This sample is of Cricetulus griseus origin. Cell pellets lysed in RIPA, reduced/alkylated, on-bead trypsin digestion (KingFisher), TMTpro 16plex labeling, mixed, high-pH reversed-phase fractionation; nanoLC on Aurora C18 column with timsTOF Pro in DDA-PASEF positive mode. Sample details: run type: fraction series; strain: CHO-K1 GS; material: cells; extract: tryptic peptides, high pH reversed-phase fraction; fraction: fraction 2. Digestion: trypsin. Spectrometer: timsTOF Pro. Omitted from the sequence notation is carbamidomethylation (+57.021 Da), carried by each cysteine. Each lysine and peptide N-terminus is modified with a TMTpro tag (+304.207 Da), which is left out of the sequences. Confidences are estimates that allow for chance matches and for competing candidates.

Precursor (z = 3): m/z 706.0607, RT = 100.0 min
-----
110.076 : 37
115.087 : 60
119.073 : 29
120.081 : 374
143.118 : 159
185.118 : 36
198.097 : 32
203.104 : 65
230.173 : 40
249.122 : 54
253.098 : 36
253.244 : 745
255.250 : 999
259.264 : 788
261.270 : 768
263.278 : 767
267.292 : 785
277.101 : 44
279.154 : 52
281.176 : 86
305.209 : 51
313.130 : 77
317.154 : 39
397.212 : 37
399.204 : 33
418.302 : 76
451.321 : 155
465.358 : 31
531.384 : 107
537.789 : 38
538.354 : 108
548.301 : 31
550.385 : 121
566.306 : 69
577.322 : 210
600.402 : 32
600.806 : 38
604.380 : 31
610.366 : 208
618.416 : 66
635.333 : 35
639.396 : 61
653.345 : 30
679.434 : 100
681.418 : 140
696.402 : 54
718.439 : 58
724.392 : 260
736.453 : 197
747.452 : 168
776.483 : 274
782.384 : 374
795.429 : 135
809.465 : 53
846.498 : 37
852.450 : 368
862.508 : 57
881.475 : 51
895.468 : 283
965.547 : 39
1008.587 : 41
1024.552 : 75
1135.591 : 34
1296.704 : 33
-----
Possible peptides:
1) SSSSEILGSVEPTSK	90%
PTMs: only the fixed ones; Calculated mass: 2115.1556 Da; Error: +2.2 ppm; Cleavages seen: 8 of 14; Measured neutral mass: 2115.160 Da
Fragment assignments: 451.321 y_1, 538.354 y_2, 639.396 y_3, 736.453 y_4, 566.306 b_3, 653.345 b_4, 782.384 b_5, 895.468 b_6, 718.439 y_4-H2O, 548.301 b_3-H2O, 635.333 b_4-H2O
Likely co-fragmented peptide: LISENTEGSAQAPQLPR/3 at m/z 705.72, with 531.384 b_2, 610.366 y_5, 618.416 b_3, 747.452 b_4, 809.465 y_7, 1024.552 y_10